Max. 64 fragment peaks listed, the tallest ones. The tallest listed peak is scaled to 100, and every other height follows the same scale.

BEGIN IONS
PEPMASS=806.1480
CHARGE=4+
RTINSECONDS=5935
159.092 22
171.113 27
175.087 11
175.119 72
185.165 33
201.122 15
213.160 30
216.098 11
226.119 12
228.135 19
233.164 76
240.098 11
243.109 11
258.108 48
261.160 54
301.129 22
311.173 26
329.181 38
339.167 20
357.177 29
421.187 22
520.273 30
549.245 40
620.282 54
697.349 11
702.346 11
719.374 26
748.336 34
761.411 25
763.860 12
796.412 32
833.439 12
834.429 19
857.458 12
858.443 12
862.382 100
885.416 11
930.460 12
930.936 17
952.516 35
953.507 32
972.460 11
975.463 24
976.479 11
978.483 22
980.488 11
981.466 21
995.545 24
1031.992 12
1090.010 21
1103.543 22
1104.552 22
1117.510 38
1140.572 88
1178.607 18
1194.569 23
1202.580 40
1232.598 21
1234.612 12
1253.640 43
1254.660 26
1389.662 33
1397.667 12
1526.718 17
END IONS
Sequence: LFATANTVGLGDTTGLYHGTQQINQAQMDR [firm, 99%]
Elemental formula: C137H217N41O47S; Share of listed intensity explained: 49%; Bond coverage: 15 of 29
Ions assigned:
m/z 171.113: internal GL
m/z 175.119: y1
m/z 201.122: internal TV
m/z 216.098: internal NT
m/z 228.135: internal IN
m/z 233.164: a2
m/z 243.109: internal NQ
m/z 261.160: b2
m/z 301.129: internal YH
m/z 421.187: y3
m/z 549.245: y4
m/z 620.282: y5
m/z 702.346: b7-NH3
m/z 719.374: b7
m/z 748.336: y6
m/z 763.860: y13(2+)
m/z 857.458: b9-H2O
m/z 858.443: b9-NH3
m/z 862.382: y7
m/z 930.460: y16(2+)
m/z 972.460: y17-NH3(2+)
m/z 975.463: y8
m/z 1103.543: y9
m/z 1104.552: y9 iso1
m/z 1117.510: y20(2+)
m/z 1202.580: y22(2+)
m/z 1389.662: y12
m/z 1526.718: y13

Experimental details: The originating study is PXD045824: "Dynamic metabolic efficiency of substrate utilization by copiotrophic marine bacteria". The study covers Alteromonas macleodii and Ruegeria pomeroyi DSS-3. Sample conditions: strain: DSS-3; material: cells; medium: acetate. Digestion: trypsin. MS instrument: Orbitrap Fusion.